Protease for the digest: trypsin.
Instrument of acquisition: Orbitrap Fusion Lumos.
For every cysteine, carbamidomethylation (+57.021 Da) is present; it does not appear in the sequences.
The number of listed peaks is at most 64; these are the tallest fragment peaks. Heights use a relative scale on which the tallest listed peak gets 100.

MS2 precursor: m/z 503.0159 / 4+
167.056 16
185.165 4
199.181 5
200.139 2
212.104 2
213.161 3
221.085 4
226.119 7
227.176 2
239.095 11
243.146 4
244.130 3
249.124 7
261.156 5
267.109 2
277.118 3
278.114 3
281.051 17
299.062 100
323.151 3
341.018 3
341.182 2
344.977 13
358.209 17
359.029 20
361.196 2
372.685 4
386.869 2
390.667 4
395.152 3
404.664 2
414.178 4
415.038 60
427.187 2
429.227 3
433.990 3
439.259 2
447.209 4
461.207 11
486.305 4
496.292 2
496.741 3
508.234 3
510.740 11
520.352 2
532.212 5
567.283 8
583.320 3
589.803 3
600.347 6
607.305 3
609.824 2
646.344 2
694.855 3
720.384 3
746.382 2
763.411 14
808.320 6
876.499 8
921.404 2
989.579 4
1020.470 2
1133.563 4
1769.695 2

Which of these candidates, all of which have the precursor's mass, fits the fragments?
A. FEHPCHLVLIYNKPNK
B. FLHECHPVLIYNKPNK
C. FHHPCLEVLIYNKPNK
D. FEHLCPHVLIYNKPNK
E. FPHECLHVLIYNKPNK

Option A, FEHPCHLVLIYNKPNK.

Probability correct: 99%
Fragment ions:
mz,ion
243.146,y2-H2O
244.130,y2-NH3
249.124,a2
261.156,y2
277.118,b2
341.182,y3-NH3
358.209,y3
395.152,int. HPC
404.664,b6++
414.178,b3
433.990,y14++++
461.207,b7++
486.305,y4
508.234,int. PCHL
510.740,b8++
532.212,int. HPCH
567.283,b9++
583.320,y5-NH3
600.347,y5
607.305,int. PCHLV
720.384,int. PCHLVL
746.382,y6-NH3
763.411,y6
808.320,b6
876.499,y7
921.404,b7
989.579,y8
1020.470,b8
1133.563,b9